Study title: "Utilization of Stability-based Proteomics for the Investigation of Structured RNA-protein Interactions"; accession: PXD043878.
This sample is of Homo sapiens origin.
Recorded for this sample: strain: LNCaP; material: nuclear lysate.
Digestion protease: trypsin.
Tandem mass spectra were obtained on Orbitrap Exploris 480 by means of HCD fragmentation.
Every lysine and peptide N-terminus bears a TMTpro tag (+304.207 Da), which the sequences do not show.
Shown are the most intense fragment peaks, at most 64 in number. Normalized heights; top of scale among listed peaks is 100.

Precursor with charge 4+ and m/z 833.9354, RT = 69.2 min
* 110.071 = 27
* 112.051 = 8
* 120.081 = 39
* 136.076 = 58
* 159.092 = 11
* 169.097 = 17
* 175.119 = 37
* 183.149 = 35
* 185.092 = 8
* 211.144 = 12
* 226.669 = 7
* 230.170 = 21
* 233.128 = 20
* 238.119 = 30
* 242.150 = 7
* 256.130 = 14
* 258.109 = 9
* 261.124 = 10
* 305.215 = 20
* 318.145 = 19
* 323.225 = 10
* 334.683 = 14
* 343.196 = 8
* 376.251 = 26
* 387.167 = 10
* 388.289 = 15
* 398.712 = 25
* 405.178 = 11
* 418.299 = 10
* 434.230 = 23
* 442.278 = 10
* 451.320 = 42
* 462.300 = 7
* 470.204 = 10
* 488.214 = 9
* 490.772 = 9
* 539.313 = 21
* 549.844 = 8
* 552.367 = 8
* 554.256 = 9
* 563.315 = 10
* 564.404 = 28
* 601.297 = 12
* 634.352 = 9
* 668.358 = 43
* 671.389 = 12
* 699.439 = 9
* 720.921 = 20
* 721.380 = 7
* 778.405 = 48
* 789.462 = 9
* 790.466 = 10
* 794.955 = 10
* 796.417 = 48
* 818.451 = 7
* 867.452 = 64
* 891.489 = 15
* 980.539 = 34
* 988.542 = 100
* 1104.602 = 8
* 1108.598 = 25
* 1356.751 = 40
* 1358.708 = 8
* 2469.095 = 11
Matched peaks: {"175.12": "y1 +R", "563.32": "y5", "634.35": "y6 +A", "721.38": "y7 +S", "778.41": "y8 +G", "891.49": "y9 +L", "988.54": "y10 +P", "1356.75": "y14", "376.25": "b1 +A", "539.31": "b2 +Y", "668.36": "b3 +E", "796.42": "b4 +Q", "867.45": "b5 +A", "980.54": "b6 +L", "1108.60": "b7 +Q", "169.10": "internal-PA", "183.15": "internal-LP-CO", "185.09": "internal-SP", "211.14": "internal-LP", "233.13": "internal-PY-CO", "238.12": "internal-PAS-H2O", "242.15": "internal-LQ", "256.13": "internal-PAS", "258.11": "internal-EQ", "261.12": "internal-PY", "318.15": "internal-PYG", "405.18": "internal-SPYG", "136.08": "immonium Y", "305.22": "whole tag"}
Putative peptide: AYEQALQYSPYGSTLPASLPLGSASVTTR
Probability: 0.99
Mods: only the fixed ones; Elemental formula: C143[13C]7H235N35[15N]2O48; Calculated monoisotopic mass: 3331.7261 Da; Precursor mass error: -4.1 ppm; Share of listed intensity explained: 62%; Backbone bonds with an ion: 15 of 28; Order not fixed by the main ion series: Y8-L15, P16-L19, S25-T28